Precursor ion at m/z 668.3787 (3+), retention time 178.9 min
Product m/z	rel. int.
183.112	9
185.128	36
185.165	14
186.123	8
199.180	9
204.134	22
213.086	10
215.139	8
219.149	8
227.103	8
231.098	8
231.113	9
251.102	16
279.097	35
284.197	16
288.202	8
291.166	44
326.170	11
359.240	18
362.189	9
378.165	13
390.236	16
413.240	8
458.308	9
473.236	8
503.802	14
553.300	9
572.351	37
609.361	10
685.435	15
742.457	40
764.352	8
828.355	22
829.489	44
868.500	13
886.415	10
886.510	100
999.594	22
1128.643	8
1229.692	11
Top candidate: IAVIETFTELGSGINVALR
Chance of being right: 0.99
Lower-ranked matches: none in contention
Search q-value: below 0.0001 | Protein match: Transcription-repair-coupling factor (mfd, Q8KEN4) | Species: Chlorobaculum tepidum | Measured neutral mass: 2002.114 Da
Annotation: b2 (185.13), int(ET-H2O) (213.09), int(ET) (231.10), b3 (284.20), y2 (288.20), y3 (359.24), int(ETF) (378.17), int(AVIE) (413.24), y4 (458.31), y5 (572.35), b6-H2O (609.36), y6 (685.44), y7 (742.46), y8 (829.49), y9-H2O (868.50), y9 (886.51), y10 (999.59), y11 (1128.64), y12 (1229.69)

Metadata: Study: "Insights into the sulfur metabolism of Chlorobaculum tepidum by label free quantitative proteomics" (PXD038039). The sample material stems from Chlorobaculum tepidum TLS. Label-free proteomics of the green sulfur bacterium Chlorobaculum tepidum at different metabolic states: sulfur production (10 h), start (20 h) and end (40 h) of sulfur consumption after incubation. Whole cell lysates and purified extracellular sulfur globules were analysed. The sample: material: whole cell lysate; time: 40 hours post incubation. The proteins had been digested by trypsin. Ions fragmented via HCD.